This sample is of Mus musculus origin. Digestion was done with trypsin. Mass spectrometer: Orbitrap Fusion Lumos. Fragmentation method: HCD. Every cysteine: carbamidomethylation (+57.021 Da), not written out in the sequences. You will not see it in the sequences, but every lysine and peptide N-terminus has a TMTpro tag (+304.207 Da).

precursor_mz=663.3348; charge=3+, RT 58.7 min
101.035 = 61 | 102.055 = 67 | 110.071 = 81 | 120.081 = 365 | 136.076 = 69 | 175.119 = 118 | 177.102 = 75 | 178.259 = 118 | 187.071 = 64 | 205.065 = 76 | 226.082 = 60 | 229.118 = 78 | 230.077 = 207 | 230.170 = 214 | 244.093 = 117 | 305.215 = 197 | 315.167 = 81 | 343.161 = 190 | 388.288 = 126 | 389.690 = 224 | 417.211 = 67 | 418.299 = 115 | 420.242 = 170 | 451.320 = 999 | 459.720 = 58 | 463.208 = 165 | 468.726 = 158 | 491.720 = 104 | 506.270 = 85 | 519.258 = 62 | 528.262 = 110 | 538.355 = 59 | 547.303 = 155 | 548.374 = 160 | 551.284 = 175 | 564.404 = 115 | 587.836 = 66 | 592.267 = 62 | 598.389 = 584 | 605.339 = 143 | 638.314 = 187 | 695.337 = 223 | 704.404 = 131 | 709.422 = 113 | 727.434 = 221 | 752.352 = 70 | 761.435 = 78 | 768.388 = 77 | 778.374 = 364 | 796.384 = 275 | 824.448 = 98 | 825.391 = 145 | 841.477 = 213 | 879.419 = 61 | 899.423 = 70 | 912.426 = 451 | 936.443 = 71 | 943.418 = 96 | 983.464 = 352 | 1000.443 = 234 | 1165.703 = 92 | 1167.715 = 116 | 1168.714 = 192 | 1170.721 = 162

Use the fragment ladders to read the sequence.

Precursor: m/z 663.3348; charge: 3+; neutral mass: 1986.983 Da.

y ions, from the C-terminus, starting at water plus a proton (19.018):
y1 451.320: +432.302 = K(+304.21)
y2 598.389: +147.069 = F
y3 727.434: +129.045 = E
y4 841.477: +114.043 = N
The last y ion falls 1146.51 short of MH+, which corresponds to a gap of unknown composition

The b-ion series, read from the N-terminus, with a start of 1.007 (one proton):
b1 420.242: +419.235 = D with the terminal +304.21
b2 551.284: +131.042 = M
b3 638.314: +87.030 = S
b4 695.337: +57.023 = G
b5 796.384: +101.047 = T
b6 943.418: +147.034 = M(+15.99)
b7 1000.443: +57.025 = G

The complement of y 841.477 lies 147.08 from b 1000.443: F

The peptide matched here is DMSGTM[+15.9949]GFNEFK; its mass is calculated as 1986.968 Da.

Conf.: 0.90
Peak identities: 451.320 [y1], 598.389 [y2], 727.434 [y3], 841.477 [y4], 420.242 [b1], 551.284 [b2], 638.314 [b3], 695.337 [b4], 796.384 [b5], 943.418 [b6], 1000.443 [b7], 709.422 [y3-H2O], 824.448 [y4-NH3], 778.374 [b5-H2O], 879.419 [b6-CH4SO], 936.443 [b7-CH4SO], 768.388 [a5], 205.065 [int M[+15.9949]G], 226.082 [int NE-H2O], 244.093 [int NE], 102.055 [imm E], 120.081 [imm F], 305.215 [tag ion]